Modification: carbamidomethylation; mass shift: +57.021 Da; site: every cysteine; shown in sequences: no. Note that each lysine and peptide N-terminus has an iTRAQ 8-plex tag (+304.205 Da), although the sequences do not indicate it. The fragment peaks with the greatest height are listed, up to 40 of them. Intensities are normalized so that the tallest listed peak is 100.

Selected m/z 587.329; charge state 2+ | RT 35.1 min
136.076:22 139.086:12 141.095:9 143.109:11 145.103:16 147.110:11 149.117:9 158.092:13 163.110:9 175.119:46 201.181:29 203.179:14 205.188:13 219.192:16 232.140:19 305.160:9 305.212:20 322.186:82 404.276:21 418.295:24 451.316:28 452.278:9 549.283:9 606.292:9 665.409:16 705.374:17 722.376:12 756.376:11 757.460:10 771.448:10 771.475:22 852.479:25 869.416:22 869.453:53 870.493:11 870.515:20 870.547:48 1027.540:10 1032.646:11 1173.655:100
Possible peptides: {"FSLFAER": "low, 40%", "FAAYLER": "very low, 20%"}
Explained peaks (best match): 1173.655 [p] | 175.119 [y1] | 852.479 [b5-H2O] | 305.212 [tag ion] | 158.092 [y1-NH3] | 722.376 [y6] | 870.493 [b5] | 452.278 [b1]

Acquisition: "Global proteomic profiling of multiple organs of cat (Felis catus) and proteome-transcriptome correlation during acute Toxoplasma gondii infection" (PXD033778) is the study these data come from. Sample organism: Felis catus. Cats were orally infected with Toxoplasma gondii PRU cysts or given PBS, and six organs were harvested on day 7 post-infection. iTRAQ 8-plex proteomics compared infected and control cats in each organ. Experimental condition: time: 7 days post-infection. Protein digestion was performed with trypsin. The instrument was TripleTOF 5600.